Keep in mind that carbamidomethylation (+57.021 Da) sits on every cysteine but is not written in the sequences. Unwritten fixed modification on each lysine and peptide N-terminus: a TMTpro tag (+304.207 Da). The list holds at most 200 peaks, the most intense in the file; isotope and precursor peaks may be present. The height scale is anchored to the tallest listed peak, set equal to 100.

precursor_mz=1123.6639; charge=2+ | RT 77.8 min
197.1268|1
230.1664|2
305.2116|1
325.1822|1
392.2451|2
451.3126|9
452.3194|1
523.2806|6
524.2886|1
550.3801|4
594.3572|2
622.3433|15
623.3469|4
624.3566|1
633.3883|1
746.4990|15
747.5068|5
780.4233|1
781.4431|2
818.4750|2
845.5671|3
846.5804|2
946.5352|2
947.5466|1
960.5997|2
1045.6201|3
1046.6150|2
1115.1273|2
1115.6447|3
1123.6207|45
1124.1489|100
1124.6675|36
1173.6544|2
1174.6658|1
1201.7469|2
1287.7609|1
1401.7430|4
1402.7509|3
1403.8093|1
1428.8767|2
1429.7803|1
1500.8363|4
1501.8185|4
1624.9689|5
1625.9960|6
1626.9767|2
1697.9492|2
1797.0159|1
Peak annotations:
746.4990 y4
622.3433 b3
451.3126 y1
523.2806 b2
1624.9689 y12
747.5068 y4 M+1
623.3469 b3 M+1
1500.8363 b11
1401.7430 b10
550.3801 y2
845.5671 y5
1402.7509 b10 M+1
1045.6201 b7
392.2451 b1
818.4750 b5
594.3572 a3
960.5997 y6
946.5352 b6
1201.7469 y8
1428.8767 y10
1046.6150 b7 M+1
1173.6544 b8
1174.6658 b8 M+1
452.3194 y1 M+1
947.5466 b6 M+1
305.2116 cleaved tag
325.1822 internal-PVQ
524.2886 b2 M+1
197.1268 internal-VP
Candidates, best first:
* SMVPVQVQLDVPVVK | 0.99
Modifications: only the fixed ones | Molecular formula: C90[13C]14H178N20[15N]4O27S | Error: -10.3 ppm | Explained intensity: 33% | Order taken from the database: P4-V5, P12-V13

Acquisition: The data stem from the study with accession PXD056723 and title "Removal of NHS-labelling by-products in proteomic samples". Species in the dataset: Homo sapiens and Bos taurus. Sample details: strain: Expi293; material: cell line tryptic peptides; treatment: Tris quench. The proteins underwent trypsin digestion. Spectra from Orbitrap Ascend, fragmentation method HCD.